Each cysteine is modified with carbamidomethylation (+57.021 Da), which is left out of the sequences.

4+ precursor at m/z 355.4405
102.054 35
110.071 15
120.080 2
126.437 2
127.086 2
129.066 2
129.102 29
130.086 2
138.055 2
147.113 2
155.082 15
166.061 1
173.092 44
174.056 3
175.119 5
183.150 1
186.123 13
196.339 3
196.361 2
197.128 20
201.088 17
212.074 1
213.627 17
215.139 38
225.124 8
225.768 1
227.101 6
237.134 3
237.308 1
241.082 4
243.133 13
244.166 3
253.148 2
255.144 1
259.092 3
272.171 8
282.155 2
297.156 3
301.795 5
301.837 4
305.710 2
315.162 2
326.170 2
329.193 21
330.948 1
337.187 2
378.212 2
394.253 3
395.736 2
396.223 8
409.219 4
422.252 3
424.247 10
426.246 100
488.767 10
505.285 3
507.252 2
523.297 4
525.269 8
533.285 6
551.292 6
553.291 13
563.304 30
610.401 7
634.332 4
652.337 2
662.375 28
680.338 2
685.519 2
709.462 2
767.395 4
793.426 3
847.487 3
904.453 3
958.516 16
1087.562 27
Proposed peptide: AELEEGKVHPGPR [0.99]
Intensity explained: 74%; Bonds covered: 11 of 12; Source protein: Uncharacterized protein (SMACR_06385, A0A8S8ZIQ0); Species: Sordaria macrospora; Measured neutral mass: 1417.733 Da; Stretches of unproven order: A1-E2
Peak annotations:
- y1, 175.119
- y2, 272.171
- y3, 329.193
- y4, 426.246
- y4(2+), 213.627
- y5, 563.304
- y5(2+), 282.155
- y6, 662.375
- y7(2+), 395.736
- y8, 847.487
- y8(2+), 424.247
- y9(2+), 488.767
- y10(2+), 553.291
- b2, 201.088
- y2-17, 255.144
- y4-17, 409.219
- y9-18, 958.516
- y10-18, 1087.562
- a2, 173.092
- internal PG-28, 127.086
- internal PG, 155.082
- internal GK, 186.123
- internal EL-28, 215.139
- internal EL-18, 225.124
- internal VH, 237.134
- internal EE-18, 241.082
- internal EL, 243.133
- internal EE, 259.092
- internal GKVH, 422.252
- E immonium, 102.054
- H immonium, 110.071

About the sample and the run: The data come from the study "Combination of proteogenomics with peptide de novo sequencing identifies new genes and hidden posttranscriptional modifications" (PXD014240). The biological source of the sample is Sordaria macrospora. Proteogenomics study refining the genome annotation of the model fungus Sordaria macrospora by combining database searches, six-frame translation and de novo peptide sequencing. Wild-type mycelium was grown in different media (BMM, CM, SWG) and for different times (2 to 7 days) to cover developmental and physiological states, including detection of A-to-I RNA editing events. Conditions of this sample: strain: R19027 (wild type); genotype: wild type; genome: PRJNA391581; material: mycelium; time: 7 days; medium: BMM liquid medium; method: trypsin digestion, pH 8. Cleaved with trypsin.